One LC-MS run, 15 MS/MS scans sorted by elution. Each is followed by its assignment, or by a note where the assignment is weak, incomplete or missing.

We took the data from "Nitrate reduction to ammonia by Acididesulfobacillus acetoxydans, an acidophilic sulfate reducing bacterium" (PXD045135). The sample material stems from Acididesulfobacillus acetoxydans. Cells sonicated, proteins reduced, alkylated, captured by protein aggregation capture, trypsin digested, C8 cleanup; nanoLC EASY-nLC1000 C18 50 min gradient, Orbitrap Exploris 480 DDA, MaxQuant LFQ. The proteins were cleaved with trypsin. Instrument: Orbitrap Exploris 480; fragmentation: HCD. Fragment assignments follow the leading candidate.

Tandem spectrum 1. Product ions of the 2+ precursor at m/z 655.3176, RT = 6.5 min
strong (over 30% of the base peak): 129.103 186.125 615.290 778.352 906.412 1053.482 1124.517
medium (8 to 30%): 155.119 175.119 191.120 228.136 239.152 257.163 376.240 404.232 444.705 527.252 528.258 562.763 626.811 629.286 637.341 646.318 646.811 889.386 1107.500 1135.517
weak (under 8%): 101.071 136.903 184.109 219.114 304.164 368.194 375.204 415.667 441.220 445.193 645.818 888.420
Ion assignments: y(1) +R 175.119, y(2) +E 304.164, y(3) +H 441.220, y(4) +S 528.258, y(5) +S 615.290, y(6) +Y 778.352, y(7) +Q 906.412, y(8) +F 1053.482, y(9) +A 1124.517, y(9)++ 562.763, y(10)++ +K 626.811, b(2) +GK 186.125, b(3) +A 257.163, b(4) +F 404.232, b(10) 1135.517, y(7)-NH3 889.386, y(7)-H2O++ 444.705, y(7)-NH3++ 445.193, y(9)-NH3 1107.500, b(3)-H2O 239.152, parent-H2O++ 646.318, parent-NH3++ 646.811, internal AF-CO 191.120, internal AF 219.114, imm(Q) 101.071
Candidate: GKAFQYSSHER
Confidence: 0.90
Calculated mass: 1308.6211 Da
Mass error: -0.3 ppm
Cleavages seen: 10 of 10
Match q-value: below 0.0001
Species: Acididesulfobacillus acetoxydans

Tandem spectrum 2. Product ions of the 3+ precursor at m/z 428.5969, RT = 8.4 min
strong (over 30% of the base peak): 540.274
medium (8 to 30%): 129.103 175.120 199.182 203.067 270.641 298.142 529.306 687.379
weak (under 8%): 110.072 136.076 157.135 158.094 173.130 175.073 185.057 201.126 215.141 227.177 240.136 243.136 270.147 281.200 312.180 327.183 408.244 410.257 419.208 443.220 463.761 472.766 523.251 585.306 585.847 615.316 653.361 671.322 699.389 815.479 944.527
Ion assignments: y(6) 687.379, y(7) +K 815.479, y(7)++ 408.244, y(8) +E 944.527, y(8)++ 472.766, y(9)++ +L 529.306, y(10)++ +I 585.847, b(2) +LI 227.177, y(1)-H2O 129.103, y(8)-H2O++ 463.761, a(2) 199.182
Candidate: LILEKPREGTK
Confidence: 0.99
Calculated mass: 1282.7609 Da
Mass error: +6.2 ppm
Cleavages seen: 5 of 10
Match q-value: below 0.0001
Species: Acididesulfobacillus acetoxydans

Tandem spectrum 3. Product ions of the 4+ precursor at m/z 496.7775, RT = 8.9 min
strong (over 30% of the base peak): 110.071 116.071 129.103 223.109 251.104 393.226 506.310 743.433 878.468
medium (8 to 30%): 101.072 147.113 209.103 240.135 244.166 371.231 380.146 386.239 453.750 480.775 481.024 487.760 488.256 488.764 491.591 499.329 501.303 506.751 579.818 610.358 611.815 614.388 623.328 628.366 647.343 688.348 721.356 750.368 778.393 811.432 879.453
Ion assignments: y(1) +K 147.113, y(4) +PAA 386.239, y(7) +TSM(ox) 721.356, y(10)++ +HGP 506.751, y(12)++ +PL 611.815, b(2) +HA 209.103, b(4) +AL 393.226, b(5) +I 506.310, y(1)-H2O 129.103, y(9)-CH4SO 811.432, y(12)-CH4SO++ 579.818, parent-CH4SO++++ 480.775, internal PAA 240.135, imm(Q) 101.072, imm(H) 110.071, parent-CH4SO++++ isotope 481.024
Candidate: HAALIQKPLHGPTSM(ox)PAAK
Confidence: 0.90
Calculated mass: 1983.0724 Da
Mass error: +4.3 ppm
Cleavages seen: 8 of 18
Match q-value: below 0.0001
Species: Acididesulfobacillus acetoxydans
Further peaks fit a co-eluting peptide: SYELKEKP, charge 2, m/z 497.27; its peaks: y(1) 116.071, y(2) 244.166, b(2) 251.104, b(3) 380.146, y(4) 501.303, y(5) 614.388, y(6) 743.433, b(6) 750.368, b(7) 878.468

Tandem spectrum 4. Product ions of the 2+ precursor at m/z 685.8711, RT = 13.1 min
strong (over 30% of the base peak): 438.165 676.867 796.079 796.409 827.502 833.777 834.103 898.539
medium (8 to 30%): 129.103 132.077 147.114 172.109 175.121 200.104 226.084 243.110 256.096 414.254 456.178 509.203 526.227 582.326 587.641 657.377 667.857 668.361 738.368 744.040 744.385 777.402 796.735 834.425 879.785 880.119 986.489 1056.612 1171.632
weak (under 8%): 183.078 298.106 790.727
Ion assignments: y(1) +K 147.114, y(8) 827.502, y(8)++ 414.254, y(9) +A 898.539, y(11) +GT 1056.612, y(12) +D 1171.632, b(2) +QA 200.104, y(1)-H2O 129.103, b(2)-NH3 183.078, b(3)-NH3 298.106, b(5)-NH3 456.178, b(6)-H2O 526.227, a(2) 172.109, parent-H2O++ 676.867, internal PTAIQA 582.326
Candidate: QADGTAPTAIQAVK
Confidence: 0.90
Calculated mass: 1369.7201 Da
Mass error: +5.5 ppm
Cleavages seen: 5 of 13
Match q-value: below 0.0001
Species: Acididesulfobacillus acetoxydans

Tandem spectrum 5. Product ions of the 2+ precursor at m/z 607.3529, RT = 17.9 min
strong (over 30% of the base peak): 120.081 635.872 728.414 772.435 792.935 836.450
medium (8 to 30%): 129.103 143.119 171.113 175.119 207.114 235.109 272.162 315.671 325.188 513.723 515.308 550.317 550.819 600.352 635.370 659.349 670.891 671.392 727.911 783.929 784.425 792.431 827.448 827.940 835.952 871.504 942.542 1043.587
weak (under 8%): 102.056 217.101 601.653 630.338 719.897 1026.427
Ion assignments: y(1) +R 175.119, y(5) 659.349, y(6) +L 772.435, y(7) +V 871.504, y(8) +A 942.542, y(9) +T 1043.587, b(2) +VA 171.113, b(3) +T 272.162, b(4)-H2O 325.188, a(2) 143.119, imm(E) 102.056
Candidate: VATAVLNEQIR
Confidence: 0.99
Calculated mass: 1212.6826 Da
Mass error: +7.1 ppm
Cleavages seen: 6 of 10
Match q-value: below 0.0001
Species: Acididesulfobacillus acetoxydans

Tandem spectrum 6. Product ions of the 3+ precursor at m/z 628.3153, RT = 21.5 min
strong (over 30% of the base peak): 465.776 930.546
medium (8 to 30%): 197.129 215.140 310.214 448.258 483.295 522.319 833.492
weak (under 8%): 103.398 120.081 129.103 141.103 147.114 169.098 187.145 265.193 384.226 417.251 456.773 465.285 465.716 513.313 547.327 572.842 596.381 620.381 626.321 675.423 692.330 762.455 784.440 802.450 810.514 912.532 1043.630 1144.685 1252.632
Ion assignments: y(6) 692.330, y(11)++ 626.321, imm(F) 120.081
Candidate: AGFEQVPSVYIADGHHR
Confidence: 0.60
Other possibilities: other, probability 0.40

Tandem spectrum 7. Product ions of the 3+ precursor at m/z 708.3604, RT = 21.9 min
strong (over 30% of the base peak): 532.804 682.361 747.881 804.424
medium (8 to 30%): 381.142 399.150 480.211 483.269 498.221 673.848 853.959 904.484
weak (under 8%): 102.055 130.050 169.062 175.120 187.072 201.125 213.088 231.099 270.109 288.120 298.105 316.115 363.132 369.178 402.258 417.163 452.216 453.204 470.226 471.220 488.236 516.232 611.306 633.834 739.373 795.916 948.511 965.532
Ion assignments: y(1) +R 175.120, y(3) +AR 402.258, y(8) 965.532, y(8)++ 483.269, y(9)++ +V 532.804, y(11)++ +SD 633.834, y(12)++ +P 682.361, y(13)++ +M 747.881, y(14)++ +I 804.424, y(15)++ +V 853.959, y(16)++ +T 904.484, b(2) +EG 187.072, b(3) +E 316.115, b(4) +T 417.163, b(5) +V 516.232, y(8)-NH3 948.511, y(12)-NH3++ 673.848, y(13)-NH3++ 739.373, y(14)-NH3++ 795.916, b(2)-H2O 169.062, b(3)-H2O 298.105, b(4)-H2O 399.150, b(5)-H2O 498.221, b(6)-H2O 611.306, a(1) 102.055, a(3) 288.120, a(5) 488.236, internal TV 201.125, internal ET-H2O 213.088, internal ET 231.099
Candidate: EGETVIMPSDVPHSLEARR
Confidence: 0.99
Calculated mass: 2122.0477 Da
Mass error: +5.5 ppm
Cleavages seen: 11 of 18
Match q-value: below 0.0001
Species: Acididesulfobacillus acetoxydans

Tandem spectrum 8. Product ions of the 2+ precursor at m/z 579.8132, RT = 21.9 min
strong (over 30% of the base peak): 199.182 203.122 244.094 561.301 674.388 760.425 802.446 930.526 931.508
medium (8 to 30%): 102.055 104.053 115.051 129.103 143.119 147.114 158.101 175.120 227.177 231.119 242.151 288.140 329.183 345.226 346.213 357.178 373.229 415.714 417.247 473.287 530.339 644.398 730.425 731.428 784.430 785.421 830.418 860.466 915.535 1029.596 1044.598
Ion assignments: y(1) +R 175.120, y(3) +GL 345.226, y(5) +TD 561.301, y(6) +L 674.388, y(7) +Q 802.446, y(8) +I 915.535, b(2) +GG 115.051, b(3) +E 244.094, b(4) +I 357.178, y(6)-NH3++ 329.183, y(7)-H2O 784.430, y(7)-NH3 785.421, imm(E) 102.055
Candidate: GGEIQLTDGLR
Confidence: 0.99
Calculated mass: 1157.6041 Da
Mass error: +6.7 ppm
Cleavages seen: 7 of 10
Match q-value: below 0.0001
Species: Acididesulfobacillus acetoxydans

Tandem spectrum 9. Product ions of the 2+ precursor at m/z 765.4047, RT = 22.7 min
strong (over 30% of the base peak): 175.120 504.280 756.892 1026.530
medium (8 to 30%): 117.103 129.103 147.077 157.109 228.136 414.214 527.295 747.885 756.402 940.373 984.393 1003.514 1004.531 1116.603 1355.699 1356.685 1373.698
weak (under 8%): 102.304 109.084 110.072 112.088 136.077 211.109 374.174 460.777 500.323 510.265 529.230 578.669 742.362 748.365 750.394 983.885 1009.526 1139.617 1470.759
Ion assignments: y(1) +R 175.120, y(4) +ISE 504.280, y(9) 1003.514, y(10) +L 1116.603, y(12) +QE 1373.698, b(3) +RQE 414.214, b(4) +L 527.295, b(9) 1026.530, b(10) +I 1139.617, b(12) +SE 1355.699, y(1)-H2O 157.109, y(3)-NH3 374.174, y(12)-NH3 1356.685, b(4)-NH3 510.265, parent-H2O++ 756.402, parent-NH3++ 756.892, imm(R-NH3) 112.088
Candidate: RQELPSLSDISER
Confidence: 0.99
Calculated mass: 1528.7845 Da
Mass error: +6.7 ppm
Cleavages seen: 6 of 12
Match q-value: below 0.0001
Species: Acididesulfobacillus acetoxydans

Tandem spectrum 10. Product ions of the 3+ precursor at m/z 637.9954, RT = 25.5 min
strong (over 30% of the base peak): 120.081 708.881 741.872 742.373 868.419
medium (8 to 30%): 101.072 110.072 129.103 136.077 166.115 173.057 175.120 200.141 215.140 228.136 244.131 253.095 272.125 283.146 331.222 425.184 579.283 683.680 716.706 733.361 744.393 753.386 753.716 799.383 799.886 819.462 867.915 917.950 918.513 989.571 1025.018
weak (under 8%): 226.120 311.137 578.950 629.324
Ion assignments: y(7) 819.462, y(8) +V 918.513, y(9) +A 989.571, y(13)++ 708.881, y(14)++ +A 744.393, b(2) +FY 311.137, b(3) +N 425.184, y(1)-H2O 129.103, a(2) 283.146, imm(Q) 101.072, imm(F) 120.081, imm(Y) 136.077
Candidate: FYNAPSGWAVSTIDQKK
Confidence: 0.90
Calculated mass: 1910.9527 Da
Mass error: +6.1 ppm
Cleavages seen: 6 of 16
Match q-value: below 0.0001
Species: Acididesulfobacillus acetoxydans

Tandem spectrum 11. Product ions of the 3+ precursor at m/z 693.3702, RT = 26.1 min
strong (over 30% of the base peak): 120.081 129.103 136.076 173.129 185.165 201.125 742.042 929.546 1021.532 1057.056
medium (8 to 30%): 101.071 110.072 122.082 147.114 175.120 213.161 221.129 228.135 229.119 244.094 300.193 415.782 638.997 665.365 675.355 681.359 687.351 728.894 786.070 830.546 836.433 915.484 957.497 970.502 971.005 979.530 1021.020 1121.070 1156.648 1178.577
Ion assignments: y(1) +K 147.114, y(7) 830.546, y(7)++ 415.782, y(15)++ 915.484, y(1)-H2O 129.103, b(16)-H2O++ 957.497, a(2) 221.129, parent-H2O+++ 687.351, imm(F) 120.081, imm(Y) 136.076
Candidate: FTTYEKYEDAPFLVVKK
Confidence: 0.60
Other possibilities: other, probability 0.40

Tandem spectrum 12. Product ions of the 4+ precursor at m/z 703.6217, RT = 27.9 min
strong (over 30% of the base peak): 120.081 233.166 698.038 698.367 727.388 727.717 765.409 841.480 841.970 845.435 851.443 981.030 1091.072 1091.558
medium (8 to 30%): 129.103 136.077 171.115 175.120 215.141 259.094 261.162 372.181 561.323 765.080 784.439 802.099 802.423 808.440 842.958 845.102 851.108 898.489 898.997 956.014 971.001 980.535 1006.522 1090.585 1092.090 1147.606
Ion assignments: y(14)++ 841.480, y(14)+++ 561.323, y(15)++ +D 898.997, y(16)++ +Y 980.535, y(18)++ +GY 1090.585, y(18)+++ 727.388, y(19)+++ +I 765.080, y(21)+++ +EE 851.108, b(2) +FI 261.162, y(1)-H2O 129.103, y(13)-NH3++ 784.439, a(2) 233.166, internal IEE 372.181, imm(F) 120.081, imm(Y) 136.077, y(18)+++ isotope 727.717, y(19)+++ isotope 765.409, y(21)+++ isotope 851.443, y(16)++ isotope 981.030
Candidate: FIEEIGYYDPTKRPEVLKIDEEK
Confidence: 0.90
Calculated mass: 2810.4378 Da
Mass error: +7.1 ppm
Cleavages seen: 6 of 22
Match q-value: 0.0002
Species: Acididesulfobacillus acetoxydans

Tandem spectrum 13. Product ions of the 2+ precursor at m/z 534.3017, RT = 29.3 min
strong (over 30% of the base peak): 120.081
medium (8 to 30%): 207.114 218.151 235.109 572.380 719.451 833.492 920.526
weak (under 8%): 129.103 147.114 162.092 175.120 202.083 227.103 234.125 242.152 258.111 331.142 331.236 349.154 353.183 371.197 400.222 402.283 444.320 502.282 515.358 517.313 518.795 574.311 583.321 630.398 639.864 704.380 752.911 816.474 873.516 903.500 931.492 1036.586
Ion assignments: y(1) +K 147.114, y(2) +A 218.151, y(3) +L 331.236, y(4) +L 444.320, y(5) +A 515.358, y(6) +G 572.380, y(7) +F 719.451, y(8) +N 833.492, y(9) +S 920.526, b(2) +FS 235.109, b(3) +N 349.154, y(1)-H2O 129.103, y(8)-NH3 816.474, y(9)-NH3 903.500, b(3)-H2O 331.142, a(2) 207.114, internal SN 202.083, internal GAL 242.152, imm(F) 120.081
Candidate: FSNFGALLAK
Confidence: 0.99
Calculated mass: 1066.5811 Da
Mass error: +7.2 ppm
Cleavages seen: 9 of 9
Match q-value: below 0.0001
Species: Acididesulfobacillus acetoxydans
Further peaks fit a co-eluting peptide: EQIIFPEIEYDKIDKVR, charge 4, m/z 534.54; its peaks: y(1) 175.120, b(2) 258.111, b(3) 371.197, y(3) 402.283, y(4) 517.313, y(5) 630.398, y(7) 873.516, y(8) 1036.586

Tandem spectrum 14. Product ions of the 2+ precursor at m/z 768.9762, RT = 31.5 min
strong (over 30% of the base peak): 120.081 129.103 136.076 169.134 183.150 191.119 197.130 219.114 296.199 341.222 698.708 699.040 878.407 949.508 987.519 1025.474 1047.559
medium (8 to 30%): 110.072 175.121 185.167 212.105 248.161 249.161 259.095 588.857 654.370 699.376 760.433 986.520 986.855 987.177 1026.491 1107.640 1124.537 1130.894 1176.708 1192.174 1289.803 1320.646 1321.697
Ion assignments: y(2) +TK 248.161, b(11) 1176.708, b(11)++ 588.857, y(1)-H2O 129.103
Candidate: IGPWRLPATLAITK
Confidence: 0.60
Other possibilities: other, probability 0.40

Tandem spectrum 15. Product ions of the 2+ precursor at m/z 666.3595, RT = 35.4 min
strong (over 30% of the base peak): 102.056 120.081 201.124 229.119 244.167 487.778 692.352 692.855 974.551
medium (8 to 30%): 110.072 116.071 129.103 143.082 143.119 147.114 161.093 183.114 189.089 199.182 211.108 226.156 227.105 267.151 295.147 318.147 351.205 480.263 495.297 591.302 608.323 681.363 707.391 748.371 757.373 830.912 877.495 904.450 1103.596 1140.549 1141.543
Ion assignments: y(1) +K 147.114, y(3) +WF 480.263, y(4) +Q 608.323, y(5) +V 707.391, y(7) +GL 877.495, y(8) +P 974.551, y(8)++ 487.778, y(9) +E 1103.596, b(2) +EV 229.119, y(1)-H2O 129.103, y(4)-NH3 591.302, b(2)-H2O 211.108, a(1) 102.056, a(2) 201.124, internal EP 227.105, internal PGLVQ 495.297, imm(F) 120.081
Candidate: EVEPGLVQWFK
Confidence: 0.99
Calculated mass: 1330.6921 Da
Mass error: +9.2 ppm
Cleavages seen: 7 of 10
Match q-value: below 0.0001
Species: Acididesulfobacillus acetoxydans